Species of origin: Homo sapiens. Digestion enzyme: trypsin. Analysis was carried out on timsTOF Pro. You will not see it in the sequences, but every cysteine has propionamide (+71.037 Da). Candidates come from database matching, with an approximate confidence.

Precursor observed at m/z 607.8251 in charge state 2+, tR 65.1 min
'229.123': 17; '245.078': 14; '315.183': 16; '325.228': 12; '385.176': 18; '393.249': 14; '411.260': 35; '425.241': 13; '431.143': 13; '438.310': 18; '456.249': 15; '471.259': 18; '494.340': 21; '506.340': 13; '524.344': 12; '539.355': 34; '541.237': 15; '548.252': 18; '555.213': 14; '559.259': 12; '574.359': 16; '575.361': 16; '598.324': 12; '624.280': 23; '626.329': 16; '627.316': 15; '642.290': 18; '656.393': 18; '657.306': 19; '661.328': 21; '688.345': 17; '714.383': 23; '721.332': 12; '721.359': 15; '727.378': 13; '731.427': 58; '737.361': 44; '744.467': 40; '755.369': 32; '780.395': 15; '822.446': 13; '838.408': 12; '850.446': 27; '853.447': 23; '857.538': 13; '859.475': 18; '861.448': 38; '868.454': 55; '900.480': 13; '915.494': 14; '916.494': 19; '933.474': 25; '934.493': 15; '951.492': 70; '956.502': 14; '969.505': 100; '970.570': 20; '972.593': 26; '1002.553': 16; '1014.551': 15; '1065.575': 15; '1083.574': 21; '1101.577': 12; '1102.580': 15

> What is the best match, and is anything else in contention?
1. EDWKPVLTIN, 0.98

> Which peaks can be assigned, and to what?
[(245.078, "b2"), (411.260, "internal-PVLT"), (438.310, "internal-KPVL"), (524.344, "internal-PVLTI"), (541.237, "b4-H2O"), (559.259, "b4"), (656.393, "y6"), (727.378, "a6"), (737.361, "b6-H2O"), (755.369, "b6"), (850.446, "b7-H2O"), (868.454, "b7"), (951.492, "b8-H2O"), (969.505, "b8"), (970.570, "y8"), (1065.575, "b9-NH3")]

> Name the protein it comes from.
NEDD8-conjugating enzyme Ubc12 (UBE2M, P61081), residues 117 to 126.